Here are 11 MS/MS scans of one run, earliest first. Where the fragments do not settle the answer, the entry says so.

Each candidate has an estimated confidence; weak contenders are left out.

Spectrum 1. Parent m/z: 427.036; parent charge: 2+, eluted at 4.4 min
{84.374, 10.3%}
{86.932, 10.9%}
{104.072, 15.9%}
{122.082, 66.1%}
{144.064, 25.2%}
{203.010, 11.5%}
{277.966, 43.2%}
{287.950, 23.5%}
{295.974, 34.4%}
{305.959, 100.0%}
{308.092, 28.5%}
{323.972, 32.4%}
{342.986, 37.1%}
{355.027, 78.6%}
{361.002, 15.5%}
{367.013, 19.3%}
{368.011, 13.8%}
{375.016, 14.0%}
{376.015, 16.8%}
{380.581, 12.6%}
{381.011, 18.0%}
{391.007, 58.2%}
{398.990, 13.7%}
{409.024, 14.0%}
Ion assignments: nothing assigned
Proposed peptide: none found
Observed mass: 852.057 Da

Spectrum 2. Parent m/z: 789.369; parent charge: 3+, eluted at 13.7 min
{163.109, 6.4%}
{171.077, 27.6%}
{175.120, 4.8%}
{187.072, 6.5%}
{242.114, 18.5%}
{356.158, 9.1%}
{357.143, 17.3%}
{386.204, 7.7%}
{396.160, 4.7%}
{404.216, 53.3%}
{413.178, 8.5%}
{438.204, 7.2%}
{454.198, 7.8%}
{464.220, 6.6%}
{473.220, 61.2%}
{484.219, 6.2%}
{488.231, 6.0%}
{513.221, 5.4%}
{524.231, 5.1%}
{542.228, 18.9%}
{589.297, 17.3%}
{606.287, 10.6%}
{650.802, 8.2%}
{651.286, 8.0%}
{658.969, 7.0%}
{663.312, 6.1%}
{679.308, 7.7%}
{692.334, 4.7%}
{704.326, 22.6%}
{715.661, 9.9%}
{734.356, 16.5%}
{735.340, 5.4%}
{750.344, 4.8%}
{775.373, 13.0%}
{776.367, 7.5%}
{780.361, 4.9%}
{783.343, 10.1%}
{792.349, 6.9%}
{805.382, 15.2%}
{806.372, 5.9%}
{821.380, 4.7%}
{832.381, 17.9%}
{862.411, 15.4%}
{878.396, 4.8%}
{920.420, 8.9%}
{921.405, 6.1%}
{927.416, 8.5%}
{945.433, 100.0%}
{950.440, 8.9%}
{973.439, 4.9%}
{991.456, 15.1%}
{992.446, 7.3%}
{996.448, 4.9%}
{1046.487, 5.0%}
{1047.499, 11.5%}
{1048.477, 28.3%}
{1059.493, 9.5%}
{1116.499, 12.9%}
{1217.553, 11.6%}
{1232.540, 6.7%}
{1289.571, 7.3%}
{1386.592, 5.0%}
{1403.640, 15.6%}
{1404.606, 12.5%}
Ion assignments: nothing assigned
Proposed peptide: none found
Observed mass: 2365.085 Da

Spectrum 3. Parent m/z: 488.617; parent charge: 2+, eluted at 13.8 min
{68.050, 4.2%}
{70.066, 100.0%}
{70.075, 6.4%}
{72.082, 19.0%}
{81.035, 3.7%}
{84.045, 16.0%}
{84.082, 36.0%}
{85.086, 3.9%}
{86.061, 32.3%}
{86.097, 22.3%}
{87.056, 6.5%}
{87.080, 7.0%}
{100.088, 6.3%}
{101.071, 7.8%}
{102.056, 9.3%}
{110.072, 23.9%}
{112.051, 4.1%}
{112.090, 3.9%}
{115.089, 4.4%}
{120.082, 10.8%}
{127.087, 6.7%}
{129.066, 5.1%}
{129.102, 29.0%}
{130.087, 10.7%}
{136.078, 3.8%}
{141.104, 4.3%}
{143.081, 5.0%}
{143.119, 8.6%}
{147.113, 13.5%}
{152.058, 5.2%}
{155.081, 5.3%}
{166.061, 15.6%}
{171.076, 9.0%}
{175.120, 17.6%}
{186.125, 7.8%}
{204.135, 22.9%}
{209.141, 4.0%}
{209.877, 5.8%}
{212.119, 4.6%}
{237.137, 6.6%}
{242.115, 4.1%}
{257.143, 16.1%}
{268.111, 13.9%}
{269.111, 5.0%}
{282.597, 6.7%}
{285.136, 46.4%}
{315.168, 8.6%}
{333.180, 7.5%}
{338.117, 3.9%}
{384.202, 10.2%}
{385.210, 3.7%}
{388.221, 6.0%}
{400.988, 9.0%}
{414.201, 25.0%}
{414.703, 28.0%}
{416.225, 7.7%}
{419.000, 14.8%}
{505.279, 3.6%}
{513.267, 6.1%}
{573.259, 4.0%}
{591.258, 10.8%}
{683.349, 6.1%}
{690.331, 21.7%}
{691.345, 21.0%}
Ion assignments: nothing assigned
Proposed peptide: unassigned
Observed mass: 975.219 Da

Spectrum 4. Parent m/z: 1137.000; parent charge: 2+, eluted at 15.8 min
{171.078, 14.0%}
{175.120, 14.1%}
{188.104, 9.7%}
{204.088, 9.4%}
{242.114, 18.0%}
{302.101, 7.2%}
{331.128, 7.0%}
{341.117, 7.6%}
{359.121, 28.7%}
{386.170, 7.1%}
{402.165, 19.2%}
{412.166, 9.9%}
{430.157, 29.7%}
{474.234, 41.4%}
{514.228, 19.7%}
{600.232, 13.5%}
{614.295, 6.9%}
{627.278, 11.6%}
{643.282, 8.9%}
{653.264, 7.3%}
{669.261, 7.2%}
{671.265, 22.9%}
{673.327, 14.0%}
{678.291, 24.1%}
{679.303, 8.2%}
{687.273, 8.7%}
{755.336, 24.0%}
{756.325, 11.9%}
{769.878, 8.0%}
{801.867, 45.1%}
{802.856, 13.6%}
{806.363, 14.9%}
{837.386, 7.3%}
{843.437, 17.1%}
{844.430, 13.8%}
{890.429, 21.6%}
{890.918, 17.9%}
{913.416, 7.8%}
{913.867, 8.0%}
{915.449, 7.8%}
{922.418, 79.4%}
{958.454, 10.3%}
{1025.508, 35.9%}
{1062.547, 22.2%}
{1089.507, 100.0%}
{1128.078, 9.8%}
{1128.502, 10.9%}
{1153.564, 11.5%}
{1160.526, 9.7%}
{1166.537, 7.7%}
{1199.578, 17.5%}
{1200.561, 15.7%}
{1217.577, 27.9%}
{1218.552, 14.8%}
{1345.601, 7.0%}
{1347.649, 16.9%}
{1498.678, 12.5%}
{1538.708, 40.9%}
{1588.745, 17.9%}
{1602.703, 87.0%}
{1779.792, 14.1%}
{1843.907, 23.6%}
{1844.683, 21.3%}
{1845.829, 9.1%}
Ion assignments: nothing assigned
Proposed peptide: unknown
Observed mass: 2271.985 Da

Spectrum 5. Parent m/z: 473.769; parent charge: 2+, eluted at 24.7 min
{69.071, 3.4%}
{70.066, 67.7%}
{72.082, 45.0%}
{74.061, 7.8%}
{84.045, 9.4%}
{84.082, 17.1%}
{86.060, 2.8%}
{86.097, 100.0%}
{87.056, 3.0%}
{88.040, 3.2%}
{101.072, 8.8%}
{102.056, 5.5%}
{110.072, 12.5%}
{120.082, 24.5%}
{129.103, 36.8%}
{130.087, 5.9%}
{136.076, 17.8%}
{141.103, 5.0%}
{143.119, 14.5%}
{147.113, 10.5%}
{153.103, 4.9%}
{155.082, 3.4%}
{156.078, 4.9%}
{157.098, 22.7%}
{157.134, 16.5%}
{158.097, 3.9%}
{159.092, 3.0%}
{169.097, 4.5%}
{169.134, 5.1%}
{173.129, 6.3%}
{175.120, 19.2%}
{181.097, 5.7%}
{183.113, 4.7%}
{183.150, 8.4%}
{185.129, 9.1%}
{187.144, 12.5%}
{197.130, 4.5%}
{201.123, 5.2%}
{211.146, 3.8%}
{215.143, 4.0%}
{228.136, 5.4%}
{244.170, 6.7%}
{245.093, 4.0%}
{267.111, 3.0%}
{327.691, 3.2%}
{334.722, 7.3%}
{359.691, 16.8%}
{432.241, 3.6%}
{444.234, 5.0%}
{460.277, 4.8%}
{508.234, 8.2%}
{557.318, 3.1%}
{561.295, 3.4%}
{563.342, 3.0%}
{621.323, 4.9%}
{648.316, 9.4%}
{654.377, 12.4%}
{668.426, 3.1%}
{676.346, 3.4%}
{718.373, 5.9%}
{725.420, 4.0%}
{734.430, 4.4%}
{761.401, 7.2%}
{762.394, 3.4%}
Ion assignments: nothing assigned
Proposed peptide: no reliable match
Observed mass: 945.523 Da

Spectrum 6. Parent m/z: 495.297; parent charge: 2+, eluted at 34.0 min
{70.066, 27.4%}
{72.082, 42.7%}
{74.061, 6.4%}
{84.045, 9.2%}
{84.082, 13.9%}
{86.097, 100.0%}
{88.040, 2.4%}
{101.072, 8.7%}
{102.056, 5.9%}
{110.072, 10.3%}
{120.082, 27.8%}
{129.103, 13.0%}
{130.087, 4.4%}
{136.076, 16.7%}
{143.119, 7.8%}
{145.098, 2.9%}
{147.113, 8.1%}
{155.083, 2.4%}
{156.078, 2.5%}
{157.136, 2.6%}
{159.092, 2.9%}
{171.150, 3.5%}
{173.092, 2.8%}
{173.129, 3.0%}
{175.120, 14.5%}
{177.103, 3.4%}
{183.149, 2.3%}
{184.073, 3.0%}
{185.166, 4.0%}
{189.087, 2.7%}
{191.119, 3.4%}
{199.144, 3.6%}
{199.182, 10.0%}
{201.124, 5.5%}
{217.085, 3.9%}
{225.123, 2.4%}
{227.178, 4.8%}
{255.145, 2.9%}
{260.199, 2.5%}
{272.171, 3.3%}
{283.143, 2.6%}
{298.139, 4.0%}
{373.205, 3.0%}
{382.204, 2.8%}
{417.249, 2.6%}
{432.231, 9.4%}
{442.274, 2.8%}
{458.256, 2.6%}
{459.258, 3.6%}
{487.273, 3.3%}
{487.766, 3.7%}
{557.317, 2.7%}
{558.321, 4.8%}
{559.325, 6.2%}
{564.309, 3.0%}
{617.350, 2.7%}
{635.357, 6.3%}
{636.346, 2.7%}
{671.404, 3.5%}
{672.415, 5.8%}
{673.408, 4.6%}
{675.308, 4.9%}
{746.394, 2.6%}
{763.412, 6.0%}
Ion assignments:
| m/z | ion |
|---|---|
| 175.120 | y1 |
| 417.249 | y3 |
| 564.309 | y4 |
| 635.357 | y5 |
| 763.412 | y6 |
| 382.204 | y6 2+ |
| 227.178 | b2 |
| 617.350 | y5-H2O |
| 746.394 | y6-NH3 |
| 373.205 | y6-H2O 2+ |
| 199.182 | a2 |
| 84.045 | Imm-E-H2O |
| 86.097 | Imm-L/I |
| 101.072 | Imm-Q |
| 102.056 | Imm-E |
| 120.082 | Imm-F |
Proposed peptide: LLQAFLER (about even)
Observed mass: 988.579 Da

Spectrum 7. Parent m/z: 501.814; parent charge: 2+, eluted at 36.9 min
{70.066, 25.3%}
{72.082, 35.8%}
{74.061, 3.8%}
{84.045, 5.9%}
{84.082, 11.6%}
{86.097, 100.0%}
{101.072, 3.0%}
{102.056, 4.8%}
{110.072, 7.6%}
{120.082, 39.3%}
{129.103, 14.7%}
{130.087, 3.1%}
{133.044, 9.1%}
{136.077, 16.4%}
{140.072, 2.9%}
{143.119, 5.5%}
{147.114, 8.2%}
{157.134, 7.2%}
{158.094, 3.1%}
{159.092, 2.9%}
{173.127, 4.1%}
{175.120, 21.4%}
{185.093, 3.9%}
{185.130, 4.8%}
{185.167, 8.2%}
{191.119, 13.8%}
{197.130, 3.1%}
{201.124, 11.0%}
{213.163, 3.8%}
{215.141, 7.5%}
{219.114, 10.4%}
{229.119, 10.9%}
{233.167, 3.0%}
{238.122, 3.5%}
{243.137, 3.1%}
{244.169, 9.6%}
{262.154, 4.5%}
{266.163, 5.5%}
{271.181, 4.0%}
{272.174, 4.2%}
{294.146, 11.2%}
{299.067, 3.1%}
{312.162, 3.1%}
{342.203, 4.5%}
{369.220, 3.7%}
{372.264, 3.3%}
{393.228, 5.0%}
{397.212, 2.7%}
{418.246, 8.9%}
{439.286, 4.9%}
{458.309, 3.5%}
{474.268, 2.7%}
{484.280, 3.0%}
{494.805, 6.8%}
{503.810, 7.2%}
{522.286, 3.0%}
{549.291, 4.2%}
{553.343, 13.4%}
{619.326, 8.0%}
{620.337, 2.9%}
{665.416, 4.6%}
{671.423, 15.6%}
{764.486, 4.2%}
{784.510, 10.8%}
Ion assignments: nothing assigned
Proposed peptide: no peptide assigned
Observed mass: 1001.613 Da

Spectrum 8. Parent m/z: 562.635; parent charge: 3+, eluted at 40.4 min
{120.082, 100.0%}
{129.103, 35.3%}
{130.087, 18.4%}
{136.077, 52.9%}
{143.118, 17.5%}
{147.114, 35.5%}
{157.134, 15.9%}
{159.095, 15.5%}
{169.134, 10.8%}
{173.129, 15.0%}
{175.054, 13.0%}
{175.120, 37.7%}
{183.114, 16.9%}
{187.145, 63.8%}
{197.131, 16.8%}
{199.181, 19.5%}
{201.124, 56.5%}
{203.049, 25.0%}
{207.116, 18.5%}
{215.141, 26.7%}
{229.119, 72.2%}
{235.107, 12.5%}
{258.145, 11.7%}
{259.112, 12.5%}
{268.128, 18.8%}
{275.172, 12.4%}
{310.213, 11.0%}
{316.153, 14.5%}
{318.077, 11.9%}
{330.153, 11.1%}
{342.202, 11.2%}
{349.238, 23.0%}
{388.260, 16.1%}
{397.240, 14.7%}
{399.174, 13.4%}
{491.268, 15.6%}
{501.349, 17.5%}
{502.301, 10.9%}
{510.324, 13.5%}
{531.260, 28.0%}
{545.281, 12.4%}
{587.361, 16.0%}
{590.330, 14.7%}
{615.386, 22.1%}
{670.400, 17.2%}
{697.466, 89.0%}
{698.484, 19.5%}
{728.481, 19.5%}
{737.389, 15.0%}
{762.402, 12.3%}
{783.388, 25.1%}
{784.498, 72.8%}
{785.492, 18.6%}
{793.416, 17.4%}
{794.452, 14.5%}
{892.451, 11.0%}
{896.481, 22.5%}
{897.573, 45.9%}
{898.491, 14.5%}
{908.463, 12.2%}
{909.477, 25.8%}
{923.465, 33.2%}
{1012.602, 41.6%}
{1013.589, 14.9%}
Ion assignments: nothing assigned
Proposed peptide: none found
Observed mass: 1684.883 Da

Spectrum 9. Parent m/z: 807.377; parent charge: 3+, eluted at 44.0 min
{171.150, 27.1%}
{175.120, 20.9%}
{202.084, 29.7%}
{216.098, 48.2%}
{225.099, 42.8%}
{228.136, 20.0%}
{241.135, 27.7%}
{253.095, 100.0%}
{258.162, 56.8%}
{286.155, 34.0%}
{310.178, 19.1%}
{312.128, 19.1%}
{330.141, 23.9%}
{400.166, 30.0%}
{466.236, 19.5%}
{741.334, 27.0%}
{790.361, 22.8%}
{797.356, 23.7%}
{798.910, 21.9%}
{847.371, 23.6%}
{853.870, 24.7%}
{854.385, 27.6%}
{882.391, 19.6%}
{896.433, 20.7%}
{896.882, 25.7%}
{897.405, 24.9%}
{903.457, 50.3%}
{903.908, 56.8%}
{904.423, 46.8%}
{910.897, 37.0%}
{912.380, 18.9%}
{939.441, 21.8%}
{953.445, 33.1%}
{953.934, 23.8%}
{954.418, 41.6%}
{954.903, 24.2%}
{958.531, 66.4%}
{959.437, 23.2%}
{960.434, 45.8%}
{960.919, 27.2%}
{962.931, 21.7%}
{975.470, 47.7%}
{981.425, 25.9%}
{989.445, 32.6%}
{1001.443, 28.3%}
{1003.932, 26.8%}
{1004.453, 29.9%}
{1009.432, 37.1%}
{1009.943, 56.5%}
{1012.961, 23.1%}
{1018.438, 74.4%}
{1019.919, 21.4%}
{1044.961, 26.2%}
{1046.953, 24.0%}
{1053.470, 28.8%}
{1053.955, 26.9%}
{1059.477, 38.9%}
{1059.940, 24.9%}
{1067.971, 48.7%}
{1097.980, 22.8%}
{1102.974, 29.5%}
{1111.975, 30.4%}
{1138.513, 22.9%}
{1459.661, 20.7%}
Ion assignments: nothing assigned
Proposed peptide: unassigned
Observed mass: 2419.109 Da

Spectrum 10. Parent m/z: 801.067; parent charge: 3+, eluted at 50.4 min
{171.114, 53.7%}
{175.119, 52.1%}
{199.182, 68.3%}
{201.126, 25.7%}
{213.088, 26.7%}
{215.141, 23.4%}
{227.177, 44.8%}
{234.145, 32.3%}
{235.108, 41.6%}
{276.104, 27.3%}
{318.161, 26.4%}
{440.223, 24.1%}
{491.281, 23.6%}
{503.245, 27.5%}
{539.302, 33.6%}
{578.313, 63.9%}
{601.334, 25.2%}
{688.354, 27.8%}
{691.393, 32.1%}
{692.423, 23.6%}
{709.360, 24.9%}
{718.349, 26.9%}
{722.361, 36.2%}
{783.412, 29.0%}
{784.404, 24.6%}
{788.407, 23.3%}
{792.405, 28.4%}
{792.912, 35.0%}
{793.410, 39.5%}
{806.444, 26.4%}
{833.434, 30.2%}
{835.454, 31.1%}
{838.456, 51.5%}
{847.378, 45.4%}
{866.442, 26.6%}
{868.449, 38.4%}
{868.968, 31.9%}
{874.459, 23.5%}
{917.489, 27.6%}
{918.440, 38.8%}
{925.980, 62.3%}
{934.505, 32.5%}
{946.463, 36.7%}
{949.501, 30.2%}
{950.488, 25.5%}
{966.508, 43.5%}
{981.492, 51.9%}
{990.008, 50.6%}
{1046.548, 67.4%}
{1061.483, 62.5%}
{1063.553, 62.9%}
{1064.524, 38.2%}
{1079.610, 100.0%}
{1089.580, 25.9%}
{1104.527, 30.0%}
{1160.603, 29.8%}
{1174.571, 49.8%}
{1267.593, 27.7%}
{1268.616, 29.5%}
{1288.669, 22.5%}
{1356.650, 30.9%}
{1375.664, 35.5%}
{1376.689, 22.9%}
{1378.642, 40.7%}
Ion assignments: nothing assigned
Proposed peptide: none found
Observed mass: 2400.179 Da

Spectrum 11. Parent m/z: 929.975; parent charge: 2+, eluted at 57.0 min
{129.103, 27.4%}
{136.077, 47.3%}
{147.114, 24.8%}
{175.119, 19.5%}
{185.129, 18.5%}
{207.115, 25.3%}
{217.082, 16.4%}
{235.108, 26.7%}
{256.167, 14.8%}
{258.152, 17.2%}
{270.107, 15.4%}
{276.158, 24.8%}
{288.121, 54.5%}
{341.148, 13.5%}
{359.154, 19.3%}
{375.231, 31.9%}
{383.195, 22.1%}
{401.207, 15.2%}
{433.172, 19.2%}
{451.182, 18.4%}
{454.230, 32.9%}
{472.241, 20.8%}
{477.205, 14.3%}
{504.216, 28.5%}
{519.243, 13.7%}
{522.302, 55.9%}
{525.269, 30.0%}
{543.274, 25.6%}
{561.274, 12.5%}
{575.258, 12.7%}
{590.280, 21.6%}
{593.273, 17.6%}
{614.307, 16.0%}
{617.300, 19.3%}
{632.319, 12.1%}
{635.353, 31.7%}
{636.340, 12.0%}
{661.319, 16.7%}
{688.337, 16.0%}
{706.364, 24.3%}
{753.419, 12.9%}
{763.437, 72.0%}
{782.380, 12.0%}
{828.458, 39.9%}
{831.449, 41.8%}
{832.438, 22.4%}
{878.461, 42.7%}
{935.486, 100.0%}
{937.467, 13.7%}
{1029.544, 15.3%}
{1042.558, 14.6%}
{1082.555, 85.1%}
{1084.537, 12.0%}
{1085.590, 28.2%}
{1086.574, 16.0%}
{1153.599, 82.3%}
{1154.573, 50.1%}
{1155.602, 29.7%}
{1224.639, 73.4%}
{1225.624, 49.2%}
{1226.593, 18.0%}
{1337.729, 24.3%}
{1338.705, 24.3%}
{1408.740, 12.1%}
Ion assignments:
| m/z | ion |
|---|---|
| 147.114 | y1 |
| 276.158 | y2 |
| 522.302 | y4 |
| 763.437 | y7 |
| 235.108 | b2 |
| 451.182 | b4 |
| 129.103 | y1-H2O |
| 433.172 | b4-H2O |
| 504.216 | b5-H2O |
| 617.300 | b6-H2O |
| 688.337 | b7-H2O |
| 207.115 | a2 |
| 256.167 | internal ALA |
| 270.107 | internal SEA-H2O |
| 288.121 | internal SEA |
| 401.207 | internal SEAL |
| 136.077 | Imm-Y |
Proposed peptide: AYSEALAAFGNGALFVEK as its M+1 isotope (less likely); alternatively LQEKHQNKM(ox)AHTYSK (less likely)
Different peptides fit this precursor.
Observed mass: 1857.935 Da (M+1 peak)

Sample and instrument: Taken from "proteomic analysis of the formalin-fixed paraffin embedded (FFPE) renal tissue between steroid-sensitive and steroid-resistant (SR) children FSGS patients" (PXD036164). The biological material was derived from Homo sapiens. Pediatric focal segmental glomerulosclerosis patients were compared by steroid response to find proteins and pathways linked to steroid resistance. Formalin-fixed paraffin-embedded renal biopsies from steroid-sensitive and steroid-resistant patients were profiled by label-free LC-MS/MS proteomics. Conditions of this sample: material: kidney biopsy, formalin-fixed paraffin-embedded; clinical group: focal segmental glomerulosclerosis (children). The protease used was trypsin. These are HCD spectra acquired on Q Exactive HF.